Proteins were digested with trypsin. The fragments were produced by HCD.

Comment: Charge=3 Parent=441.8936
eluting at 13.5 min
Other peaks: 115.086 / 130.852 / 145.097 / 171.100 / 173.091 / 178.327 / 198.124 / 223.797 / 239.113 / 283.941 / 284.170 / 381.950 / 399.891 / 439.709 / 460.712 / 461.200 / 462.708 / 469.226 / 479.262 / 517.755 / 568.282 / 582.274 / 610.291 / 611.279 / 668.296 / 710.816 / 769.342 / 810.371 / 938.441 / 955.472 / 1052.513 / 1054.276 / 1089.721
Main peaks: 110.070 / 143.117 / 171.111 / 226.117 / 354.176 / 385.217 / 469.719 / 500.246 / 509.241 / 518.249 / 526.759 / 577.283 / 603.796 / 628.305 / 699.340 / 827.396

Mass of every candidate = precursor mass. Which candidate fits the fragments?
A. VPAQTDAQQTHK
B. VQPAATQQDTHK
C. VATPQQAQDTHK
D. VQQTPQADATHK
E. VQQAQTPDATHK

C; VATPQQAQDTHK. Matched b and y fragment ions: 3 for A, 4 for B, 11 for C, 2 for D and 2 for E.

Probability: 0.99
Peak labels: Imm-H (110.070); a2 (143.117); internal AT-CO (145.097); b2 (171.111); internal AT (173.091); internal PQ-CO (198.124); internal PQ (226.117); internal TH (239.113); y2 (284.170); internal PQQ (354.176); y3 (385.217); y8-H2O++ (469.226); y8-NH3++ (469.719); b5-H2O (479.262); y4 (500.246); y9-H2O++ (517.755); y9-NH3++ (518.249); y9++ (526.759); y10-H2O++ (568.282); y10++ (577.283); y11-H2O++ (603.796); y5-H2O (610.291); y5-NH3 (611.279); y5 (628.305); internal PQQAQD (668.296); y6 (699.340); y7-NH3 (810.371); y7 (827.396); y8-NH3 (938.441); y8 (955.472); y9 (1052.513)